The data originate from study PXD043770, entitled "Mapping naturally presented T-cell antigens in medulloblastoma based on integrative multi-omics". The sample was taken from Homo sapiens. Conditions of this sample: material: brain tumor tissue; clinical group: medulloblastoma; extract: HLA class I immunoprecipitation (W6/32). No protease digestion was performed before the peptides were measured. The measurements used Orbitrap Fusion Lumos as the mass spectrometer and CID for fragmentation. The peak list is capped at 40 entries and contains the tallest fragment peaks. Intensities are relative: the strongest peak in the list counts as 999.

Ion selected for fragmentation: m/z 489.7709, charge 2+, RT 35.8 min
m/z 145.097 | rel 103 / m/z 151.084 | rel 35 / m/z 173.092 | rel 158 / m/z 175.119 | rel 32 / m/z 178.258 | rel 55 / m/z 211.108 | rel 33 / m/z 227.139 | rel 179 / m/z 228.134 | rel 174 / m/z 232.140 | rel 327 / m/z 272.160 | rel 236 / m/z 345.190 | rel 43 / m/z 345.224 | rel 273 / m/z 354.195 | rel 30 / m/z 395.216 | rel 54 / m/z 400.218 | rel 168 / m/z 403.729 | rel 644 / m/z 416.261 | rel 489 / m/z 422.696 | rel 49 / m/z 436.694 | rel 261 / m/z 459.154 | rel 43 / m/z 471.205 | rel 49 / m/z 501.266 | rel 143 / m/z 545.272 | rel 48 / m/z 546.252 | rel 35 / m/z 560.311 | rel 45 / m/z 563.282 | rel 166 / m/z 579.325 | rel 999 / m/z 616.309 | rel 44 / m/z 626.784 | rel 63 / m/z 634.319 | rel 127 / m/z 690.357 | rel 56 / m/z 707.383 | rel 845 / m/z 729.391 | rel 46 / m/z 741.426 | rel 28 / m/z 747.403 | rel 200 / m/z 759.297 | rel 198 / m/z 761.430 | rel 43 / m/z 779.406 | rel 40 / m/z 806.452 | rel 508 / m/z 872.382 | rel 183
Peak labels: 175.119: y1 +R; 232.140: y2 +G; 345.224: y3 +I; 416.261: y4 +A; 579.325: y5 +Y; 707.383: y6 +Q; 354.195: y6^2; 806.452: y7 +V; 403.729: y7^2; 173.092: b2 +TA; 272.160: b3 +V; 400.218: b4 +Q; 563.282: b5 +Y; 634.319: b6 +A; 747.403: b7 +I; 690.357: y6-17; 395.216: y7-17^2; 545.272: b5-18; 546.252: b5-17; 616.309: b6-18; 729.391: b7-18; 145.097: a2; 228.134: internal VQ
Best candidate: TAVQYAIGR - 0.99
Molecular formula: C43H71N13O13
Monoisotopic mass: 977.5294 Da
Share of listed intensity explained: 79%
Bond coverage: 7 of 8
Source protein: Cleavage stimulation factor subunit 1 (CSTF1, Q05048)
Species: Homo sapiens
Measured neutral mass: 977.527 Da